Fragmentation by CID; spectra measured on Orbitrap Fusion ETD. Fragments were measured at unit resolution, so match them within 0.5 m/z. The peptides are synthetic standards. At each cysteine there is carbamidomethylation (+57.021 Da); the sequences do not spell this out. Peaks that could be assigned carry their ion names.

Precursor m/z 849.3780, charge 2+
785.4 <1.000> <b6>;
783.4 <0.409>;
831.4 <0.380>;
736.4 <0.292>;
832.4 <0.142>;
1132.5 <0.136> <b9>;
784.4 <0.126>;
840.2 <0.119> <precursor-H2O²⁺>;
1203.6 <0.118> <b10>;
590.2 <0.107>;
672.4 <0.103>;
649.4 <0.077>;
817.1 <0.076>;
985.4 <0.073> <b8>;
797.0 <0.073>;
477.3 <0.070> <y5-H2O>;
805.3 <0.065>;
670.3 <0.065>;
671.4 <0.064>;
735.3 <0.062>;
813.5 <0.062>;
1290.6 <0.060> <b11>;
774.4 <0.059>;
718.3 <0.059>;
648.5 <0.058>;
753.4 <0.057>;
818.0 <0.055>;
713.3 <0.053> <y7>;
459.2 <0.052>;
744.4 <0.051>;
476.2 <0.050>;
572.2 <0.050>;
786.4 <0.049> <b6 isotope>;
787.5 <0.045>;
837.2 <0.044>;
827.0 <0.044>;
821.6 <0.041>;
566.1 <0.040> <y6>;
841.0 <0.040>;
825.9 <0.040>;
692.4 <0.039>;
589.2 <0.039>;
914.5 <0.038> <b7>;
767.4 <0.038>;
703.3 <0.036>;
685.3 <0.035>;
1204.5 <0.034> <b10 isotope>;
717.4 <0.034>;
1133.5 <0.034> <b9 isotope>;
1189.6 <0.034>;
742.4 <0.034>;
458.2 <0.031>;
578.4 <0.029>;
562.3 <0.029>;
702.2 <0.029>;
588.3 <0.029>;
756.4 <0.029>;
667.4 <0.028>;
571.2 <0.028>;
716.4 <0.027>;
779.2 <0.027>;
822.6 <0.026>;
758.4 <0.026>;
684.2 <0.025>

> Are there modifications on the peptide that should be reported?
No modification to report.

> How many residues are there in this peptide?
Length: 15 residues.

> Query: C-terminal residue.
The residue is serine (S).

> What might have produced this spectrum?
LQREEEEAFASSQSS
Confidence: fairly high, 90%

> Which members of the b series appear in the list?
b6, b7, b8, b9, b10 and b11.

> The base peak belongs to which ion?
The signal at m/z 785.4 is annotated b6: the first 6 residues (LQREEE), charge 1+.

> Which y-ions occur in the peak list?
y6 and y7.

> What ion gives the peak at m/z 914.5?
That's b7 at m/z 914.5, in other words the first 7 residues (LQREEEE), charge 1+.